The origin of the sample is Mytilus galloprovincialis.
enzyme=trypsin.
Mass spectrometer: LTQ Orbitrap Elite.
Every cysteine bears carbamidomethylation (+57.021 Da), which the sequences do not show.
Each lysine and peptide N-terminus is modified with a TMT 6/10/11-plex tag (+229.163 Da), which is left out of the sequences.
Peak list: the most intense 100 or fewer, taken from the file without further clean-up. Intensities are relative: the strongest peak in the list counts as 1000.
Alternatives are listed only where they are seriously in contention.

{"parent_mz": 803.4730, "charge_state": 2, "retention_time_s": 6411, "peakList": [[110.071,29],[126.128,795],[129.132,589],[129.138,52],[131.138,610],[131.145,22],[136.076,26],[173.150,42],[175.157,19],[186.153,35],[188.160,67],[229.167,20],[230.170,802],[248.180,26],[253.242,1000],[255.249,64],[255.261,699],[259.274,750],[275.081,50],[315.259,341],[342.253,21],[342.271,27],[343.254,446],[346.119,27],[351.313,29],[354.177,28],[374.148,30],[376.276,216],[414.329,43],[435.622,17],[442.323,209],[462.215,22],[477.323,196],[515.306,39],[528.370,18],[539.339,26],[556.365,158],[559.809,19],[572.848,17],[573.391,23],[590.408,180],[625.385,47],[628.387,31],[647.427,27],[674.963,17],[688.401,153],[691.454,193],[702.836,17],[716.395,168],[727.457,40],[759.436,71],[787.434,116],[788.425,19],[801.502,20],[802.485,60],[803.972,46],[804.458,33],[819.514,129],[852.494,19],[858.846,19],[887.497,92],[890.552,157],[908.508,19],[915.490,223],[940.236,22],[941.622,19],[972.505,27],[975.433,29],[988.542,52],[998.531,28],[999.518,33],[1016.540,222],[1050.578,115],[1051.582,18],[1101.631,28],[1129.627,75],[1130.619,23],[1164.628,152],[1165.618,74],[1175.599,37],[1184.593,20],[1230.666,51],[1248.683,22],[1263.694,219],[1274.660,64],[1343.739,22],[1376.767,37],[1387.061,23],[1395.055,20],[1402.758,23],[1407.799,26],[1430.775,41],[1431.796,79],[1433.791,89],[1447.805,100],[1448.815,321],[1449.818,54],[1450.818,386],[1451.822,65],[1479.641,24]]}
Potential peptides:
* IVNCAQTLTK - 0.99
Molecular formula: C64[13C]8H126N16[15N]2O20S
Precursor mass error: -0.7 ppm
Intensity explained: 58%
Bond coverage: 9 of 9
Protein's organism: Mytilus galloprovincialis
Measured neutral mass: 1604.931 Da
Order not shown by the fragments: none
Assigned peaks:
  376.276 y1 +K
  477.323 y2 +T
  590.408 y3 +L
  691.454 y4 +T
  819.514 y5 +Q
  890.552 y6 +A
  1050.578 y7 +C
  1164.628 y8 +N
  1263.694 y9 +V
  343.254 b1 +I
  442.323 b2 +V
  556.365 b3 +N
  716.395 b4 +C
  787.434 b5 +A
  915.490 b6 +Q
  1016.540 b7 +T
  1129.627 b8 +L
  1230.666 b9 +T
  801.502 y5-H2O
  539.339 b3-NH3
  998.531 b7-H2O
  999.518 b7-NH3
  315.259 a1
  414.329 a2
  528.370 a3
  688.401 a4
  759.436 a5
  887.497 a6
  988.542 a7
  1101.631 a8
  346.119 internal NCA
  374.148 internal VNC
  230.170 whole tag
  126.128 reporter ion
  129.132 reporter ion
  129.138 reporter ion
  131.138 reporter ion
  131.145 reporter ion
  1051.582 y7 13C